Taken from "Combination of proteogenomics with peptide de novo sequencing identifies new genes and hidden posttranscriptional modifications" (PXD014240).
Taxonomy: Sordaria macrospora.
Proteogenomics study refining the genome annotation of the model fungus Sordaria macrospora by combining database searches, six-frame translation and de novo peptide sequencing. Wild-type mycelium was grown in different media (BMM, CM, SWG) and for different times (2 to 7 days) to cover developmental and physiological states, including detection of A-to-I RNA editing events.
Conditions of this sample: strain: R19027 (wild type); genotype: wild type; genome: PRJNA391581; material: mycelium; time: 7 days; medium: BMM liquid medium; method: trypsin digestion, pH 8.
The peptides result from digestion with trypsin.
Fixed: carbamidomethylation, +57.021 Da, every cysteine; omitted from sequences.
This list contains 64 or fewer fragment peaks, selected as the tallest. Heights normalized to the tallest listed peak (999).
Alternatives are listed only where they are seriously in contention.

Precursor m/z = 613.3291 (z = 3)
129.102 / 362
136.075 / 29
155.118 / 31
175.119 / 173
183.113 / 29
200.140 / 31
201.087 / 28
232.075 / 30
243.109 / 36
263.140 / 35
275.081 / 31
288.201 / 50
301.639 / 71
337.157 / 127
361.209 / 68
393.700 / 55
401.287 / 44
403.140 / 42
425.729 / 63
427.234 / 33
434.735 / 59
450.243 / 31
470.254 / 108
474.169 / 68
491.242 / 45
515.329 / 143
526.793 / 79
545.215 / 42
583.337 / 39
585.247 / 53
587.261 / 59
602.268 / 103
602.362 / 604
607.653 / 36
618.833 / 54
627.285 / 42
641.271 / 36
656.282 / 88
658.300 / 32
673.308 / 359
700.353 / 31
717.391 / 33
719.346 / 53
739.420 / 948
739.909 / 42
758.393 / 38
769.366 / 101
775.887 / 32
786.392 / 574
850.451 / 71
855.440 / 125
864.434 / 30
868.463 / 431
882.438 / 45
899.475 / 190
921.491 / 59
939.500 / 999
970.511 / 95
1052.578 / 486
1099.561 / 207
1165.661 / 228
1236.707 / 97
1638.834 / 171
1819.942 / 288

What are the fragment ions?
175.119	y1
288.201	y2
401.287	y3
515.329	y4
602.362	y5
739.420	y6
868.463	y7
434.735	y7 2+
939.500	y8
470.254	y8 2+
1052.578	y9
526.793	y9 2+
1165.661	y10
583.337	y10 2+
1236.707	y11
739.909	y13 2+
1638.834	y14
855.440	y15 2+
200.140	b2
602.268	b5
301.639	b5 2+
673.308	b6
337.157	b6 2+
786.392	b7
393.700	b7 2+
899.475	b8
450.243	b8 2+
970.511	b9
1099.561	b10
719.346	b13 2+
775.887	b14 2+
361.209	y6-H2O 2+
850.451	y7-H2O
425.729	y7-H2O 2+
921.491	y8-H2O
183.113	b2-NH3
585.247	b5-NH3
656.282	b6-NH3
769.366	b7-NH3
758.393	a7
607.653	p-NH3 3+
201.087	int. AE
232.075	int. AC
243.109	int. NQ
275.081	int. CN
403.140	int. CNQ

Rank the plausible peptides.
KACNQALIAEHSNILR
ID confidence: 0.99